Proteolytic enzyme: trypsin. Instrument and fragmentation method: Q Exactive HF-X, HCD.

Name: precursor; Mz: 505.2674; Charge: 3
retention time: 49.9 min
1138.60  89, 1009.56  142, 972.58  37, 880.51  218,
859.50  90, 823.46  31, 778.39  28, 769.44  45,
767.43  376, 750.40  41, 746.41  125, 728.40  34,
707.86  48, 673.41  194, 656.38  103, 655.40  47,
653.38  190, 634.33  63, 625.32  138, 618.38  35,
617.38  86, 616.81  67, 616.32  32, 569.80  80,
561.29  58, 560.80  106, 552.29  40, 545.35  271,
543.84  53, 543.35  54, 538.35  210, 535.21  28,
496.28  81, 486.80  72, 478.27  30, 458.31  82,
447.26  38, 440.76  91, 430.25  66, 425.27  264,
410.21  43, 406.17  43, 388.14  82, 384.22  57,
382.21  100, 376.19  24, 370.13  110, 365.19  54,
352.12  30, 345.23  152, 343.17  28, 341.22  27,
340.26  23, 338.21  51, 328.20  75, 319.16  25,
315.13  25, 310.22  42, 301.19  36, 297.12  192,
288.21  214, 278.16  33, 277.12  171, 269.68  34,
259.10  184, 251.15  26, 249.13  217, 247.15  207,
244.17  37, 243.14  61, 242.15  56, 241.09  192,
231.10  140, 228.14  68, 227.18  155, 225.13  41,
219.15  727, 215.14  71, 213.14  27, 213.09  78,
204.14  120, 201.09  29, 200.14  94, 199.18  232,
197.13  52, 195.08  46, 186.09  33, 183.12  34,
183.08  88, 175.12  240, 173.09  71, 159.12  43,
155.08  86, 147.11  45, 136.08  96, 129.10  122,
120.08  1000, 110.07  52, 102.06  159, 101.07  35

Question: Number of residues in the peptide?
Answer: 12 residues in total.

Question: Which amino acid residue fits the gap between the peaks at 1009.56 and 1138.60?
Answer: Gap 129.04: glutamate (E), residue mass 129.04.

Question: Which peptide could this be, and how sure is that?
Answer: VFEEELNDLHLR
Reliability: 99%

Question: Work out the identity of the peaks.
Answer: immonium E (102.06); immonium H (110.07); immonium F (120.08); y1 (175.12); int LN-CO (200.14); y3^2+ (213.14); int EL-CO (215.14); a2 (219.15); int EL-H2O (225.13); int LN (228.14); int EE-CO (231.10); int EE-H2O (241.09); int EL (243.14); b2 (247.15); int FE-CO (249.13); int LH (251.15); int EE (259.10); y4^2+ (269.68); int FE (277.12); y2 (288.21); int LND (343.17); int EEE-H2O (370.13); b3 (376.19); y6^2+ (384.22); int EEE (388.14); int FEE (406.17); y3 (425.27); y7^2+ (440.76); y8-H2O^2+ (496.28); int FEEE (535.21); y4 (538.35); y9-H2O^2+ (560.80); y9-NH3^2+ (561.29); y9^2+ (569.80); y10-H2O^2+ (625.32); y10^2+ (634.33); y5 (653.38); y11^2+ (707.86); y6-NH3 (750.40); y6 (767.43); y7 (880.51); y8 (1009.56); y9 (1138.60)
Probably mixed in: EANILLIEGIKDGK, 3+, precursor 504.97. Ions: y1 (147.11); b2 (201.09); y2 (204.14); b3 (315.13); y3 (319.16); y4 (447.26); y7 (746.41); y8 (859.50); y9 (972.58)